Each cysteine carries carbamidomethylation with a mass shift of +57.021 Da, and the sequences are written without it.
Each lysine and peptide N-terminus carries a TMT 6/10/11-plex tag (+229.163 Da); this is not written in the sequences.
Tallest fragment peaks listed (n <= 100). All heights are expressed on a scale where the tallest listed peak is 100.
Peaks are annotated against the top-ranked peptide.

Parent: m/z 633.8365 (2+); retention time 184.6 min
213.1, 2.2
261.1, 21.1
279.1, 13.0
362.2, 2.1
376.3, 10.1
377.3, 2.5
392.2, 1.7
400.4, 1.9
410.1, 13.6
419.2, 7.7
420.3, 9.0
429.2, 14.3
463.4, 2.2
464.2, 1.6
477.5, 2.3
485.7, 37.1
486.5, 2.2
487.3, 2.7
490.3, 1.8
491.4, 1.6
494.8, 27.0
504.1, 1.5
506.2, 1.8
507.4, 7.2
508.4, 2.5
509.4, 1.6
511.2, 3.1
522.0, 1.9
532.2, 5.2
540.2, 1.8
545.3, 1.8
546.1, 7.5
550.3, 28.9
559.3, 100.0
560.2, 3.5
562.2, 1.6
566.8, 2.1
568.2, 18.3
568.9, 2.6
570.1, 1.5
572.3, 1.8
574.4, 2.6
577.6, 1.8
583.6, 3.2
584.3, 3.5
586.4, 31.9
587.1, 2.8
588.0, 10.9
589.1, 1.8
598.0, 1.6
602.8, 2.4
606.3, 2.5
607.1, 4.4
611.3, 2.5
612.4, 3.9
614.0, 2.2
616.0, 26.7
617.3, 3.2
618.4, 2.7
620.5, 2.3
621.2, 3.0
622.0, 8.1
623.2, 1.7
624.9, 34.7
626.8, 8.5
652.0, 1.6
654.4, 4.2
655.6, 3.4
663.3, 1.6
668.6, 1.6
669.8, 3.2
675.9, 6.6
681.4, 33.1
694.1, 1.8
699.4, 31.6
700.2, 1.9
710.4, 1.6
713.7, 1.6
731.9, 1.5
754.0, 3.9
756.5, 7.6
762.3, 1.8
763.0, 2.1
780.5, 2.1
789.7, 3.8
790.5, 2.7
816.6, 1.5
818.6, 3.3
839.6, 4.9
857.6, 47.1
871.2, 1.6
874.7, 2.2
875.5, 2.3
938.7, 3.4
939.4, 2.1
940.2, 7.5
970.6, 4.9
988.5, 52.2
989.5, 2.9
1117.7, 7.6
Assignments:
279.1 y2
410.1 y3
511.2 y4
568.2 y5
681.4 y6
780.5 y7
487.3 b3
586.4 b4
699.4 b5
756.5 b6
857.6 b7
988.5 b8
1117.7 b9
261.1 y2-H2O
839.6 b7-H2O
970.6 b8-H2O
624.9 precursor-H2O^2+
700.2 b5 isotope
989.5 b8 isotope
ID: VASVLGTMEM
Match confidence: high
Monoisotopic mass: 1265.6562 Da | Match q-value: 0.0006 | Organism: Homo sapiens | Observed mass: 1265.658 Da | Termini: one end was not made by the enzyme | Stretches of unproven order: V1-S3

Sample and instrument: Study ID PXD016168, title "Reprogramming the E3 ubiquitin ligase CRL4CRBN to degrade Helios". Species sampled: Homo sapiens. Experimental condition: run type: fraction series; strain: Jurkat; material: cells; health: T-cell acute lymphoblastic leukemia cell line; time: 4 hours; tmt channels: vehicle (DMSO) x3, ALV1 1 µM, ALV2 1 µM; fraction: 7. The digestion used trypsin. For these measurements the instrument was Orbitrap Fusion Lumos and fragmentation was done by CID. Fragment tolerance: 0.5 m/z.